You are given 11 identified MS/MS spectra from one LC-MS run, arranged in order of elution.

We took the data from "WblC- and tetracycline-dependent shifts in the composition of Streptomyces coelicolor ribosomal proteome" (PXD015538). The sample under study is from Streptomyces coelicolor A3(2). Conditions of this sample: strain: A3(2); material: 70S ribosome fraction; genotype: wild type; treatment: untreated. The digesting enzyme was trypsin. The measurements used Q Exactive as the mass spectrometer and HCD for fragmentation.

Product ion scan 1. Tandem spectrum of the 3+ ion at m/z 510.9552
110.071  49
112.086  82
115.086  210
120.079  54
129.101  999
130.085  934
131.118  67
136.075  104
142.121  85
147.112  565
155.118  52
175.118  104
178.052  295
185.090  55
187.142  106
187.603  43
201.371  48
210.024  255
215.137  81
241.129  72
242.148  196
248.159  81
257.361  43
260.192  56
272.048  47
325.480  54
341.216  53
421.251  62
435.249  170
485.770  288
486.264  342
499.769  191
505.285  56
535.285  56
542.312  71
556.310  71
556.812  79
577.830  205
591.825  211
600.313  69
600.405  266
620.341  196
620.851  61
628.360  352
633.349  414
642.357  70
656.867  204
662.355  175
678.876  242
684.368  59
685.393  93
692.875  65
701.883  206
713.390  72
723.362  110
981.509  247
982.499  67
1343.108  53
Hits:
1. ITRDQVREIATTK	99%
Calculated mass: 1529.8526 Da
Error: -5.7 ppm
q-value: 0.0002
Observed mass: 1529.844 Da
Order taken from the database: I1-T2, R3-D4, Q5-V6
Annotation: 112.09 [imm. R-NH3], 129.10 [y1-H2O], 130.09 [y1-NH3], 147.11 [y1], 187.14 [a2], 215.14 [b2], 248.16 [y2], 435.25 [b7++], 486.26 [b4], 499.77 [b8++], 505.29 [prec-NH3+++], 556.31 [b9++], 556.81 [b9++ isotope], 591.83 [b10++], 633.35 [b11-H2O++], 642.36 [b11++], 684.37 [b12-NH3++], 685.39 [a6], 692.88 [b12++], 713.39 [b6], 981.51 [b8-NH3]

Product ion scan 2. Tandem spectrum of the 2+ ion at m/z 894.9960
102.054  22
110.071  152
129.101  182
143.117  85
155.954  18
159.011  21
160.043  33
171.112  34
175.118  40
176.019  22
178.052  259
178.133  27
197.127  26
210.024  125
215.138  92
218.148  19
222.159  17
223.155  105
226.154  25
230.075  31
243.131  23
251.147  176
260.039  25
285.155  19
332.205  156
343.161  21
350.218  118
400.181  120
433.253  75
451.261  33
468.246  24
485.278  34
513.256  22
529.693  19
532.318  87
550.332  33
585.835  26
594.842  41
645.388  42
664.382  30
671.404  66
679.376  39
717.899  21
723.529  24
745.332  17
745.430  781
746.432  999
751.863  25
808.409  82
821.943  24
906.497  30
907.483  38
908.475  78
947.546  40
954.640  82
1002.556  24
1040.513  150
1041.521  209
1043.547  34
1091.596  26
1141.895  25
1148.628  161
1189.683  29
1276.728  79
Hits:
1. AVNDIKGGKIEFRVDK	90%
Calculated mass: 1787.9894 Da
Error: -6.7 ppm
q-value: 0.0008
Observed mass: 1787.977 Da
Order taken from the database: A1-V2, G7-K9, I10-D15
Annotation: 102.05 [imm. E], 129.10 [y1-H2O], 143.12 [a2], 171.11 [b2], 285.16 [b3], 400.18 [b4], 821.94 [b15++], 906.50 [y7], 1148.63 [y10], 1276.73 [y11]

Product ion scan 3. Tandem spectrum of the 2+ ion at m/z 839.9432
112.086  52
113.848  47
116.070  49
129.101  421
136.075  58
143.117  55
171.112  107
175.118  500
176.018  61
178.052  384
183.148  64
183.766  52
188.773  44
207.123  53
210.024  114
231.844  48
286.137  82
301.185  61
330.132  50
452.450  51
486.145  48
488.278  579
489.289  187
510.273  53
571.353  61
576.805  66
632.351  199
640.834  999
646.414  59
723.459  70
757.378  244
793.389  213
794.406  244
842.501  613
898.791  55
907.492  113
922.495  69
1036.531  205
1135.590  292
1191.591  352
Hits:
1. VALDGAPAARPGDLAER	90%
Calculated mass: 1677.8798 Da
Error: -4.8 ppm
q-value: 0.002
Observed mass: 1677.872 Da
Order taken from the database: V1-A2, L3-D4, G5-A6, P7-R10, P11-D13, L14-E16
Annotation: 112.09 [imm. R-NH3], 143.12 [a2], 171.11 [b2], 175.12 [y1], 286.14 [internal-LDG], 488.28 [y4], 576.81 [y11++], 640.83 [y13++], 757.38 [y7], 922.50 [b10]

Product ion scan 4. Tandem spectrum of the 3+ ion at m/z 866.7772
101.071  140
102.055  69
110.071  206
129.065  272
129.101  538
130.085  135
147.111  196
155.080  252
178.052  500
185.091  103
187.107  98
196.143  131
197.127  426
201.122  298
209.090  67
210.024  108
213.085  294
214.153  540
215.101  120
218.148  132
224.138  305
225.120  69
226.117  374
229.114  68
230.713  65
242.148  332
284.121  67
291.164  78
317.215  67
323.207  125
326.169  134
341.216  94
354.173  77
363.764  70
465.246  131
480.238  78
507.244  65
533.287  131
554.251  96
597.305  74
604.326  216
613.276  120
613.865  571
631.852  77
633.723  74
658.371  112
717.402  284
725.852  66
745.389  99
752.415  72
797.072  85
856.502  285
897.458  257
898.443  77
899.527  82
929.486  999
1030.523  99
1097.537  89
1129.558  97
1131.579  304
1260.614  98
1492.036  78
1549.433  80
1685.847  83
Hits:
1. QLVTNKTEPGAAGAETTPDLATDVAK	90%
Calculated mass: 2597.3184 Da
Error: -3.3 ppm
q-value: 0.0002
Observed mass: 2597.310 Da
Order taken from the database: Q1-L2, T4-A14, P18-D19, T22-D23
Annotation: 101.07 [a1], 102.06 [imm. E], 129.07 [internal-GA], 129.10 [y1-H2O], 130.09 [y1-NH3], 147.11 [y1], 155.08 [internal-PG], 185.09 [internal-PD-CO], 187.11 [internal-DV-CO], 201.12 [y2-NH3], 213.09 [internal-PD], 214.15 [a2], 215.10 [internal-DV], 218.15 [y2], 224.14 [b2-H2O], 225.12 [b2-NH3], 226.12 [internal-PGA], 229.11 [internal-DL], 242.15 [b2], 284.12 [internal-EPG], 317.22 [y3], 323.21 [b3-H2O], 326.17 [internal-PDL], 341.22 [b3], 354.17 [internal-PGAAG], 465.25 [y9++], 533.29 [y5], 597.31 [b12-NH3++], 604.33 [y6], 613.28 [internal-PDLATD], 717.40 [y7], 725.85 [b15-NH3++], 897.46 [b8-NH3], 898.44 [y19-H2O++], 929.49 [y9], 1030.52 [y10], 1129.56 [y23++], 1131.58 [y11], 1260.61 [y12]

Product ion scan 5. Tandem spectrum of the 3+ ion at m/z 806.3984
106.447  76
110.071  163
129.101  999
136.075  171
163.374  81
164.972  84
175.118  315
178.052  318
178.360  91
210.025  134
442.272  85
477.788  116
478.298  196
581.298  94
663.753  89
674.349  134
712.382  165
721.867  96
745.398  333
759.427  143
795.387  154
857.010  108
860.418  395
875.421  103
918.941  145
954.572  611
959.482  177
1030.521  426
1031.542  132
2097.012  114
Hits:
1. KSVHEPMETGYKAVDAMTPIGR	90%
Calculated mass: 2416.1879 Da
Error: -6.0 ppm
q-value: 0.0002
Observed mass: 2416.173 Da
Order taken from the database: K1-E5, P6-K12, M17-T18, P19-G21
Annotation: 110.07 [imm. H], 136.08 [imm. Y], 175.12 [y1], 442.27 [y4], 581.30 [b5], 674.35 [y6], 745.40 [y7], 860.42 [y8], 918.94 [y17++], 959.48 [y9], 1030.52 [y10]

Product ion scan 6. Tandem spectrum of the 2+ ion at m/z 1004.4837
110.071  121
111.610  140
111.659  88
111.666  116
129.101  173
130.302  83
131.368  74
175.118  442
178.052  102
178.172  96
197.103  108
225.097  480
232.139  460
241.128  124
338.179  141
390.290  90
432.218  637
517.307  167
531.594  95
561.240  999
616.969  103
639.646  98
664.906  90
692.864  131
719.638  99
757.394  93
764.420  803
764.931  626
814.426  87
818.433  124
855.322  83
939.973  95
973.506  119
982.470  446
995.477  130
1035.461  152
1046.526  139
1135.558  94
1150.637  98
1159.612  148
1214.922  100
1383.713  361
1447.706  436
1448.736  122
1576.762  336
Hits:
1. TRGMDITVVTTATNDAEGR	90%
Calculated mass: 2006.9691 Da
Error: -8.1 ppm
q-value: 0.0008
Observed mass: 2006.953 Da
Order taken from the database: T1-D5, I6-V9, T10-D15, A16-E17
Annotation: 175.12 [y1], 232.14 [y2], 241.13 [b2-NH3], 432.22 [y4], 561.24 [b5], 973.51 [b9], 995.48 [prec-H2O++], 1035.46 [y10], 1576.76 [b15]

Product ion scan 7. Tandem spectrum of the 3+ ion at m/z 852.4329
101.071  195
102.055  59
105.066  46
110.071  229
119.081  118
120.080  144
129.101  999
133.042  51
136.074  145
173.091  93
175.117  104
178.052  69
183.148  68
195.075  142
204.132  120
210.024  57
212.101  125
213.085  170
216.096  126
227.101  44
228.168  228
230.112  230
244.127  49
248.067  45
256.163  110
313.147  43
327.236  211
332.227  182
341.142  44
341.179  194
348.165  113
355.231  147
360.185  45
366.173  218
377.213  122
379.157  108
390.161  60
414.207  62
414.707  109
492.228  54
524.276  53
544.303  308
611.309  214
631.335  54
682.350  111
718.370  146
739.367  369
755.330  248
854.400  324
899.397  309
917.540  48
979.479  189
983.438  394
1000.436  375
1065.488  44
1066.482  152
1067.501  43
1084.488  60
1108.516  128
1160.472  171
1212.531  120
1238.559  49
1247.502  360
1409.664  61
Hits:
1. VKVVSQYLTQTAEEGGFSSPDKGK	99%
Calculated mass: 2554.2915 Da
Error: -5.7 ppm
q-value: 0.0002
Observed mass: 2554.277 Da
Order taken from the database: V1-K2, S5-L8, T9-E13, G15-F17, P20-D21, G23-K24
Annotation: 101.07 [imm. Q], 102.06 [imm. E], 120.08 [imm. F], 129.10 [y1-H2O], 136.07 [imm. Y], 204.13 [y2], 228.17 [b2], 327.24 [b3], 332.23 [y3], 341.18 [internal-PDK], 379.16 [internal-SQY], 544.30 [y5], 631.34 [y6], 718.37 [y7], 917.54 [b8], 979.48 [y10], 1065.49 [y20++], 1108.52 [y11]
Likely also present: DIHPEYVETQVSC[Carbamidomethyl]TC[Carbamidomethyl]GASFTTR (3+, m/z 853.37): 175.12 [y1], 366.17 [b3], 377.21 [y3], 524.28 [y4], 611.31 [y5], 682.35 [y6], 739.37 [y7], 755.33 [b6], 854.40 [b7], 899.40 [y8], 983.44 [b8], 1000.44 [y9], 1084.49 [b9], 1160.47 [y10], 1247.50 [y11]

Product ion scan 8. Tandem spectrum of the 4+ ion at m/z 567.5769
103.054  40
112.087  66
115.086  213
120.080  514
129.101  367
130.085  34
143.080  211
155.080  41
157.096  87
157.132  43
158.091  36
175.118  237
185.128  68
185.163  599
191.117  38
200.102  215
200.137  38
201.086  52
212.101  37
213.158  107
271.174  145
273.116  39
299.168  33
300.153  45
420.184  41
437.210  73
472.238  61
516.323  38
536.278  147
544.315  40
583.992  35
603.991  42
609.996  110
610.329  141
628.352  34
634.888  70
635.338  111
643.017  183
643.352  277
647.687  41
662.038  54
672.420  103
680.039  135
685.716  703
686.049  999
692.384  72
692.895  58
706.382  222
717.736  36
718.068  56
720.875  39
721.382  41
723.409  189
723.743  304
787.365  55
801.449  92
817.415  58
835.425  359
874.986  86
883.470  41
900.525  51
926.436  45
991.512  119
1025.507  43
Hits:
1. VIAAFPREDRVLVEGVNRVK	90%
Calculated mass: 2266.2910 Da
Error: -5.5 ppm
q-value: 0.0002
Observed mass: 2266.278 Da
Order taken from the database: A4-D9, R10-L12, G15-V16, N17-K20
Annotation: 112.09 [imm. R-NH3], 120.08 [imm. F], 129.10 [y1-H2O], 130.09 [y1-NH3], 185.16 [a2], 213.16 [b2], 516.32 [y4], 634.89 [y11++], 662.04 [y17+++], 672.42 [y6], 685.72 [y18+++], 686.05 [y18+++ isotope], 723.41 [y19+++], 723.74 [y19+++ isotope], 801.45 [y7], 874.99 [y15-NH3++], 900.53 [y8]
Likely also present: AAGVEAVVFDR (2+, m/z 567.30): 143.08 [b2], 175.12 [y1], 200.10 [b3], 299.17 [b4], 437.21 [y3], 536.28 [y4], 706.38 [y6], 835.43 [y7], 991.51 [y9]

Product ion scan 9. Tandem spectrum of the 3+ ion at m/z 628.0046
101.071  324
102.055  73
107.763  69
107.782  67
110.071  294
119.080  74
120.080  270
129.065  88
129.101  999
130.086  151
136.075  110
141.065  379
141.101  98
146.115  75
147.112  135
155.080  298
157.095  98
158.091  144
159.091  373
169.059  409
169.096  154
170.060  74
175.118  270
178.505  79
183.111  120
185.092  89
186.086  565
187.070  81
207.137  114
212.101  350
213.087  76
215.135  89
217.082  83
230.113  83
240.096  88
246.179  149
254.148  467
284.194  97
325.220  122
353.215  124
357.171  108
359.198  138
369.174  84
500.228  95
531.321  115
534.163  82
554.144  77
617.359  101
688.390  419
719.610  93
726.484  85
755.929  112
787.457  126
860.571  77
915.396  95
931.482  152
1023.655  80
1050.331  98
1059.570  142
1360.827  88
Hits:
1. ANADPGVVVKGVEDVWVK	90%
Calculated mass: 1880.9996 Da
Error: -4.1 ppm
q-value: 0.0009
Observed mass: 1880.992 Da
Order taken from the database: A1-N2, A3-D4, P5-V9, G11-D14, V15-W16
Annotation: 102.06 [imm. E], 129.10 [y1-H2O], 130.09 [y1-NH3], 147.11 [y1], 158.09 [a2], 159.09 [imm. W], 169.06 [b2-NH3], 186.09 [b2], 240.10 [b3-NH3], 246.18 [y2], 254.15 [internal-PGV], 353.22 [internal-PGVV], 369.17 [internal-DPGV], 531.32 [y4], 755.93 [y14++], 931.48 [y8], 1059.57 [y9]

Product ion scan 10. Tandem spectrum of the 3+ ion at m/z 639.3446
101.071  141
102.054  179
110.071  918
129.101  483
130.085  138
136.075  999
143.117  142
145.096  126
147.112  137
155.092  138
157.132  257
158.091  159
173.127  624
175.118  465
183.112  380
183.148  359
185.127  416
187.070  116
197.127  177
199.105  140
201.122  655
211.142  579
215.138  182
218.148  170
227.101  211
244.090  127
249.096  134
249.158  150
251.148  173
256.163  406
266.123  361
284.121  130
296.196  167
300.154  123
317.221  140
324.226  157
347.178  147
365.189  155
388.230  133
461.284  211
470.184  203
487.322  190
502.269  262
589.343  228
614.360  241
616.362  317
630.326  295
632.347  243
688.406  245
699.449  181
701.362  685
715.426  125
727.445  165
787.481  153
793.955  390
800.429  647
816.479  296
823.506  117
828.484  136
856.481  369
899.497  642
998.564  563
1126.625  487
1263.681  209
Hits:
1. LAALYPEGGEVTVEGLVAK	99%
Calculated mass: 1915.0302 Da
Error: -9.5 ppm
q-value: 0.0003
Observed mass: 1915.012 Da
Order taken from the database: L1-A2, L4-V11, G15-L16
Annotation: 102.05 [imm. E], 129.10 [y1-H2O], 130.09 [y1-NH3], 136.08 [imm. Y], 147.11 [y1], 157.13 [a2], 185.13 [b2], 201.12 [y2-NH3], 218.15 [y2], 244.09 [internal-EGG], 256.16 [b3], 284.12 [internal-PEG], 300.15 [internal-EGL], 317.22 [y3], 470.18 [internal-PEGGE], 487.32 [y5], 616.36 [y6], 715.43 [y7], 816.48 [y8]
Likely also present: VRLTSGIEVTAYIPGEGHNLQEHSIVLVR (5+, m/z 638.35): 175.12 [y1], 614.36 [b6], 727.45 [b7], 823.51 [y7], 856.48 [b8]

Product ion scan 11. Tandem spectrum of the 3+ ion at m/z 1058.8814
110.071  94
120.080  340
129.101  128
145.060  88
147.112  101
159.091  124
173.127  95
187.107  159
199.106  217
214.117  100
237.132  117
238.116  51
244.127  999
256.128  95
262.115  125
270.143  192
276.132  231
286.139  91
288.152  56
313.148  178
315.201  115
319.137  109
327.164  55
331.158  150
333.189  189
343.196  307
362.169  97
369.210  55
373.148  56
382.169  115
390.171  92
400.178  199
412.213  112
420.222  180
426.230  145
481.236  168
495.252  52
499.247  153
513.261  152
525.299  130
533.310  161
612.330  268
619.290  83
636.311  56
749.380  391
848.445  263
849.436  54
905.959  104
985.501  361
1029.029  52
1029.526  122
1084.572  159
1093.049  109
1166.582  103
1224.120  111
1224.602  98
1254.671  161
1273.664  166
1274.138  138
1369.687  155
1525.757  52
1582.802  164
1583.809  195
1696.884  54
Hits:
1. SGVVSSIVNFGAFVDLGGVDGLVHVSELSWK	99%
Calculated mass: 3173.6397 Da
Error: -5.5 ppm
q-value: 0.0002
Observed mass: 3173.622 Da
Order taken from the database: S1-G2, S5-N9, G11-A12, F13-V14, D15-L16, G17-V19, G21-L22, S26-E27
Annotation: 110.07 [imm. H], 120.08 [imm. F], 129.10 [y1-H2O], 145.06 [b2], 147.11 [y1], 159.09 [imm. W], 187.11 [internal-VS], 214.12 [internal-VN], 237.13 [internal-VH], 244.13 [b3], 262.12 [internal-NF], 270.14 [internal-SSI-H2O], 276.13 [internal-FGA], 286.14 [internal-DLG], 288.15 [internal-SSI], 315.20 [a4], 319.14 [internal-NFG], 333.19 [y2], 343.20 [b4], 362.17 [internal-FVD], 390.17 [internal-NFGA], 412.21 [b5-H2O], 420.22 [y3], 499.25 [b6-H2O], 533.31 [y4], 612.33 [b7-H2O], 749.38 [y6], 848.45 [y7], 905.96 [y17++], 985.50 [y8], 1029.03 [y19++], 1029.53 [b11-H2O], 1084.57 [y9], 1093.05 [y21++], 1166.58 [y22++], 1254.67 [y11], 1369.69 [y12], 1582.80 [y15], 1583.81 [y15 isotope]